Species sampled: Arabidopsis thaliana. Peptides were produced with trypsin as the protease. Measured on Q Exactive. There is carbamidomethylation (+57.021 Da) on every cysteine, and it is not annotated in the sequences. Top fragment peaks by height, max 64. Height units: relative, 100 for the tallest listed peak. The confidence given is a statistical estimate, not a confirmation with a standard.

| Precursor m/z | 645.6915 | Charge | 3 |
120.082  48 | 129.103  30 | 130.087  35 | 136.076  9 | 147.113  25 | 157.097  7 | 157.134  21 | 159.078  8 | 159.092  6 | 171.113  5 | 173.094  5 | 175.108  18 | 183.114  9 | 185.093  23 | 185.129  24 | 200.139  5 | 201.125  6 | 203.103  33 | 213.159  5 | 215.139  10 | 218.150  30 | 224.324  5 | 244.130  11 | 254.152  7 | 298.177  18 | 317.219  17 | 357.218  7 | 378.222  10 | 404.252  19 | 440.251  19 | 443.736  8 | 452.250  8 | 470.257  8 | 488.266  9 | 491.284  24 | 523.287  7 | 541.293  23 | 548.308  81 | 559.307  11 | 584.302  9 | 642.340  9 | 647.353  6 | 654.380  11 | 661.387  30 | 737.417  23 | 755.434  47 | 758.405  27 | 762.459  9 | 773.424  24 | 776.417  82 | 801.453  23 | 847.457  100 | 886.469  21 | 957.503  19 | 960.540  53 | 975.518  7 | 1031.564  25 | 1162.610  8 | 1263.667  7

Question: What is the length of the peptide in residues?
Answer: Number of residues: 20.

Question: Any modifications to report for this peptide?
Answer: Modified: yes (formylation on S13).

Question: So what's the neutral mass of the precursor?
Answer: Result 1934.053 Da; calc: (m/z − 1.00728) × 3.

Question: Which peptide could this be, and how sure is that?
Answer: TTLTAALTMALAS[Formyl]IGSSVAK
How sure: strong

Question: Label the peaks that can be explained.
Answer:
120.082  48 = unassigned | 129.103  30 = y1-18 | 130.087  35 = y1-17 | 136.076  9 = unassigned | 147.113  25 = y1 | 157.097  7 = unassigned | 157.134  21 = internal AL-28 | 159.078  8 = unassigned | 159.092  6 = unassigned | 171.113  5 = internal IG | 173.094  5 = internal TA | 175.108  18 = a2 | 183.114  9 = unassigned | 185.093  23 = b2-18 | 185.129  24 = internal AL | 200.139  5 = y2-18 | 201.125  6 = y2-17 | 203.103  33 = b2 | 213.159  5 = unassigned | 215.139  10 = internal TL | 218.150  30 = y2 | 224.324  5 = unassigned | 244.130  11 = internal TAA | 254.152  7 = unassigned | 298.177  18 = b3-18 | 317.219  17 = y3 | 357.218  7 = unassigned | 378.222  10 = unassigned | 404.252  19 = y4 | 440.251  19 = unassigned | 443.736  8 = unassigned | 452.250  8 = unassigned | 470.257  8 = b5-18 | 488.266  9 = b5 | 491.284  24 = y5 | 523.287  7 = unassigned | 541.293  23 = b6-18 | 548.308  81 = y6 | 559.307  11 = b6 | 584.302  9 = unassigned | 642.340  9 = unassigned | 647.353  6 = unassigned | 654.380  11 = b7-18 | 661.387  30 = y7 | 737.417  23 = unassigned | 755.434  47 = b8-18 | 758.405  27 = y8-18 | 762.459  9 = unassigned | 773.424  24 = unassigned | 776.417  82 = y8 | 801.453  23 = unassigned | 847.457  100 = y9 | 886.469  21 = b9-18 | 957.503  19 = b10-18 | 960.540  53 = y10 | 975.518  7 = b10 | 1031.564  25 = y11 | 1162.610  8 = y12 | 1263.667  7 = y13

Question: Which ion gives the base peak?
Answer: The peak at m/z 847.457 belongs to y9, i.e. the last 9 residues (ASIGSSVAK), charge 1+.

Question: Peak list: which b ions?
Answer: b2, b5, b6 and b10.